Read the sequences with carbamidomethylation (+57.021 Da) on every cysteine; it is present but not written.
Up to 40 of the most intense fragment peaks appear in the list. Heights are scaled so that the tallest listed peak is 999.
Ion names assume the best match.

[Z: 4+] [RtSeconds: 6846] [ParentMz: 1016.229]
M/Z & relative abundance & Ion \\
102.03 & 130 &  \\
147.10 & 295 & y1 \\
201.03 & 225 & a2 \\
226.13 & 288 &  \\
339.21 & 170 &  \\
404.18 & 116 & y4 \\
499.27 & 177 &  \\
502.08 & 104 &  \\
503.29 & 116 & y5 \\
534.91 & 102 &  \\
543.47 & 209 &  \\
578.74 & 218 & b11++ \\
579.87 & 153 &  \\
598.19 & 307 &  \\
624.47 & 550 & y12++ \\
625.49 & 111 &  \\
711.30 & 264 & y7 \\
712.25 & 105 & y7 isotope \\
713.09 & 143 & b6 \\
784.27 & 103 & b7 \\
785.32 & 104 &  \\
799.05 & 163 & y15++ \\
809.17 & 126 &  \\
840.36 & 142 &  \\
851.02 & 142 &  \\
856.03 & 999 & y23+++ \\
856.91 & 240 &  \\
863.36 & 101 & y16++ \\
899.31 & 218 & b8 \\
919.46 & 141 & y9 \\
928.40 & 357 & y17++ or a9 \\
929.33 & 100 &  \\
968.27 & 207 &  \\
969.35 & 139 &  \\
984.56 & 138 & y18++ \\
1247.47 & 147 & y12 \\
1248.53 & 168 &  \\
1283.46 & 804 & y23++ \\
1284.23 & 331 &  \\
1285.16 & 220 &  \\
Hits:
* MPEPEEADGEAELVPQLCVLEEYSVPCAHAAHVTGVK: 90%
Theoretical neutral mass: 4060.8857 Da
Source protein: tRNA (34-2'-O)-methyltransferase regulator WDR6 (Wdr6, Q99ME2)
Observed mass: 4060.887 Da
Residues the ladder does not order: M1-E6, G9-A11, E12-V14, P15-V19, L20-E21, Y23-V25, P26-A28, H29-A30, A31-H32, T34-V36

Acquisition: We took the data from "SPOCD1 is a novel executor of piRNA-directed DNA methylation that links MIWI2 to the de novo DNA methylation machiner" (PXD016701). The analysed material came from Mus musculus. Sample details: material: foetal testis; time: embryonic day 16.5; genotype: Spocd1 HA-tagged (Spocd1HA/+); treatment: benzonase; extract: anti-HA immunoprecipitation. The enzyme used for digestion was trypsin. Recorded with HCD fragmentation (instrument: Orbitrap Fusion Lumos). Expect fragment mass errors of up to 0.5 m/z.